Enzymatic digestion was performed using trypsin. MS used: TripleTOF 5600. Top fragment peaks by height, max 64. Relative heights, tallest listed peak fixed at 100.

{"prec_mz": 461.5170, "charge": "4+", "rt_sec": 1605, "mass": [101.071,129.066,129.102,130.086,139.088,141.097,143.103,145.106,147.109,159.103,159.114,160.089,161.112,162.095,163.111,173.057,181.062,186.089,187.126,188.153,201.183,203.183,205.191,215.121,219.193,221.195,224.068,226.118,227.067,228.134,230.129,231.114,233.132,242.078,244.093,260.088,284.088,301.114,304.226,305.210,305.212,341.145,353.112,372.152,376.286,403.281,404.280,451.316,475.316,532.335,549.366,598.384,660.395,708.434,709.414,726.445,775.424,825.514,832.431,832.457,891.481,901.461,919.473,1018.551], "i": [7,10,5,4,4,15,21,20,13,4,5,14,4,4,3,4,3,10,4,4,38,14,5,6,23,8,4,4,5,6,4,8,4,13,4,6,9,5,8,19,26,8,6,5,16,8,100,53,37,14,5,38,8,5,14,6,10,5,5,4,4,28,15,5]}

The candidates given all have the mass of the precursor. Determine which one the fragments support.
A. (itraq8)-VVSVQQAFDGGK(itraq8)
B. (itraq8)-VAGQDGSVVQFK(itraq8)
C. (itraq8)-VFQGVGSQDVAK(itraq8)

Answer: B
How many b and y ions match? 2 for A, 12 for B and 2 for C.

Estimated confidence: high
Identified fragments: 101.071: Imm-Q | 129.066: int(AG) | 173.057: int(DG) | 228.134: int(VQ) | 242.078: int(DGS-H2O) | 244.093: int(QD) | 260.088: int(DGS) | 301.114: int(GQD) | 305.212: intact tag | 372.152: int(AGQD) | 376.286: a1+ | 404.280: b1+ | 451.316: y1+ | 475.316: b2+ | 532.335: b3+ | 598.384: y2+ | 660.395: b4+ | 708.434: y3-H2O+ | 709.414: y3-NH3+ | 726.445: y3+ | 775.424: b5+ | 825.514: y4+ | 832.457: b6+ | 891.481: a7+ | 901.461: b7-H2O+ | 919.473: b7+ | 1018.551: b8+